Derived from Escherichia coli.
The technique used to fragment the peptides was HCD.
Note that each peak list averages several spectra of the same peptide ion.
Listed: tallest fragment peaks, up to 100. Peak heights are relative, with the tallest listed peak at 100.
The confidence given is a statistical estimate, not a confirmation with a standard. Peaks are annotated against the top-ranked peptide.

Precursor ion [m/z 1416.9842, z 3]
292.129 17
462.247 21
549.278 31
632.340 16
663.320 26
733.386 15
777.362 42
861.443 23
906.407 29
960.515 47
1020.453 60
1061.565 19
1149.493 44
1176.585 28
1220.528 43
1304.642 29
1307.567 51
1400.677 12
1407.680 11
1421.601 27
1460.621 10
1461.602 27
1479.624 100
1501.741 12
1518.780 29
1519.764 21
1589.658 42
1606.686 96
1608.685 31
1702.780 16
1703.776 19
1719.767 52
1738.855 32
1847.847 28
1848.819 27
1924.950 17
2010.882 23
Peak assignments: 462.247 y_3+, 549.278 y_4+, 663.320 y_5+, 777.362 y_6+, 906.407 y_7+, 1020.453 y_8+, 1149.493 y_9+, 1220.528 y_10+, 1307.567 y_11+, 1421.601 y_12+, 1606.686 y_14+, 1719.767 y_15+, 2010.882 y_17+, 632.340 b_6+, 733.386 b_7+, 861.443 b_8+, 960.515 b_9+, 1061.565 b_10+, 1176.585 b_11+, 1304.642 b_12+, 1518.780 b_14+, 1738.855 b_16+, 1460.621 y_13-H2O+, 1461.602 y_13-NH3+, 1589.658 y_14-NH3+, 1501.741 b_14-NH3+, 292.129 YQ internal, 1519.764 b_14+ M+1
Rank 1: LGFKGETQVTDQLTGYGQWEYQIQGNSAENENNSWTR
ID confidence: good, 90%
Intensity explained: 78%